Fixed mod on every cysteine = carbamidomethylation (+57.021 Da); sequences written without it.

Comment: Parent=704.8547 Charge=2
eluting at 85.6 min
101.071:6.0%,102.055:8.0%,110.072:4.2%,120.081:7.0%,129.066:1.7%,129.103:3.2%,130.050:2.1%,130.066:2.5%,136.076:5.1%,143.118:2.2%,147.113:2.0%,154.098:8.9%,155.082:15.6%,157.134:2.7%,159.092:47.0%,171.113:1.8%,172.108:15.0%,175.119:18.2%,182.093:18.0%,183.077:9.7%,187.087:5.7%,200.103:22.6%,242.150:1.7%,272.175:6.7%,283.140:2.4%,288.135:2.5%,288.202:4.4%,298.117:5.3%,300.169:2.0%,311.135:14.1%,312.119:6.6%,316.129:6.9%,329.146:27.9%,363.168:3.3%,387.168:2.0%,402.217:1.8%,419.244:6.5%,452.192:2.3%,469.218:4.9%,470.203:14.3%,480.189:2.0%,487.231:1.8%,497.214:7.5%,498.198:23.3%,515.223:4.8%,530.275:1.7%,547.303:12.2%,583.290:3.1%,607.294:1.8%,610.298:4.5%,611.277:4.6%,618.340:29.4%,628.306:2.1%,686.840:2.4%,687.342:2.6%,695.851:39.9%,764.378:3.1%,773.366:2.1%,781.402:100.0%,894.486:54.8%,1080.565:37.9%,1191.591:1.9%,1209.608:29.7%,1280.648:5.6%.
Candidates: {"QAEWIYAQMLR": 0.99}
Mods: none
Calculated mass: 1407.6969 Da
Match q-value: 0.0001
Measured neutral mass: 1407.695 Da
Stretches of unproven order: none
Assigned peaks:
101.071:6.0% a1,102.055:8.0% immonium E,110.072:4.2% n/a,120.081:7.0% n/a,129.066:1.7% n/a,129.103:3.2% n/a,130.050:2.1% n/a,130.066:2.5% n/a,136.076:5.1% immonium Y,143.118:2.2% n/a,147.113:2.0% n/a,154.098:8.9% n/a,155.082:15.6% n/a,157.134:2.7% n/a,159.092:47.0% immonium W,171.113:1.8% n/a,172.108:15.0% a2,175.119:18.2% y1,182.093:18.0% b2-H2O,183.077:9.7% b2-NH3,187.087:5.7% n/a,200.103:22.6% b2,242.150:1.7% n/a,272.175:6.7% int(WI-CO),283.140:2.4% n/a,288.135:2.5% int(EW-CO),288.202:4.4% y2,298.117:5.3% int(EW-H2O),300.169:2.0% int(WI),311.135:14.1% b3-H2O,312.119:6.6% b3-NH3,316.129:6.9% int(EW),329.146:27.9% b3,363.168:3.3% int(YAQ),387.168:2.0% int(AEW),402.217:1.8% y3-NH3,419.244:6.5% y3,452.192:2.3% n/a,469.218:4.9% n/a,470.203:14.3% n/a,480.189:2.0% n/a,487.231:1.8% a4,497.214:7.5% b4-H2O,498.198:23.3% b4-NH3,515.223:4.8% b4,530.275:1.7% y4-NH3,547.303:12.2% y4,583.290:3.1% n/a,607.294:1.8% n/a,610.298:4.5% b5-H2O,611.277:4.6% b5-NH3,618.340:29.4% y5,628.306:2.1% b5,686.840:2.4% n/a,687.342:2.6% n/a,695.851:39.9% precursor-H2O²⁺,764.378:3.1% y6-NH3,773.366:2.1% b6-H2O,781.402:100.0% y6,894.486:54.8% y7,1080.565:37.9% y8,1191.591:1.9% y9-H2O,1209.608:29.7% y9,1280.648:5.6% y10.

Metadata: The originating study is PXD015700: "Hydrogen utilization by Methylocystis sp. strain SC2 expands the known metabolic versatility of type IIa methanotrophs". Sample: Methylocystis hydrogenophila. Sample details: strain: SC2; material: cells. Digestion protease: trypsin. The data come from Q Exactive.